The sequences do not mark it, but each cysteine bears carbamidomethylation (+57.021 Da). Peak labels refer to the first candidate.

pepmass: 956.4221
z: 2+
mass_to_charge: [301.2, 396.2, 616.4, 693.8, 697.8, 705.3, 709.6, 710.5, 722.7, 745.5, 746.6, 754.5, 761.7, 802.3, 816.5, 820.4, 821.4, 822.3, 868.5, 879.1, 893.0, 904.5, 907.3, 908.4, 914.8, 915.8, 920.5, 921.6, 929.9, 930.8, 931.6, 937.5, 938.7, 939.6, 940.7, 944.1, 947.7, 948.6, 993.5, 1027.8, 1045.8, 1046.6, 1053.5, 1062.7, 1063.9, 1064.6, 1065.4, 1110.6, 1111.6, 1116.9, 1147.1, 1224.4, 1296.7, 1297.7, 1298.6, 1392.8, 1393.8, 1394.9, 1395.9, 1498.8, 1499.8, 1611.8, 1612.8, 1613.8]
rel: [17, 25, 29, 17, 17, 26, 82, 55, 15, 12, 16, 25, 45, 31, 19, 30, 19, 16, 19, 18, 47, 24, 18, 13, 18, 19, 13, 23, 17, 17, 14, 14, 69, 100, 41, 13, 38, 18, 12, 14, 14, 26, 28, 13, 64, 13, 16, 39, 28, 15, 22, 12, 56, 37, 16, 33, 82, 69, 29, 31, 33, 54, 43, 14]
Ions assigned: 1296.7 -> y12, 1611.8 -> y15, 1612.8 -> y15+i, 1110.6 -> y10, 947.7 -> parent-H2O²⁺, 1297.7 -> y12+i, 1499.8 -> y14+i, 1498.8 -> y14, 616.4 -> b5, 1111.6 -> y10+i, 1053.5 -> y9, 705.3 -> y6, 868.5 -> y7, 879.1 -> y16-H2O²⁺, 301.2 -> b2
Peptide candidates:
1. HYLSDGEGGQYSTNLDR	near certain
Modifications: none
Elemental formula: C80H118N24O31
Calculated mass: 1910.8395 Da
Share of listed intensity explained: 27%
Bonds covered: 7 of 16
From protein: Uncharacterized protein (CHLRE_10g418500v5, A0A2K3D906)
Residues: 165-181
Taxon: Chlamydomonas reinhardtii
Order taken from the database: H1-Y2, S4-D5, G6-E7, G9-Q10, S12-R17

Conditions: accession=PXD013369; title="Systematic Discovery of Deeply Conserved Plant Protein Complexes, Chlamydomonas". The analysed material came from Chlamydomonas reinhardtii. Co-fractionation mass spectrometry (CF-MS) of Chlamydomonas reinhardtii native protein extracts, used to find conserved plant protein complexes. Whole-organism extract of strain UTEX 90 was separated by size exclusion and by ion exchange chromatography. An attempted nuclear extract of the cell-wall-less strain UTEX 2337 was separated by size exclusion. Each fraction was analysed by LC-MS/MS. Enzyme used for proteolysis: trypsin. Fragments were measured at unit resolution, so match them within 0.5 m/z.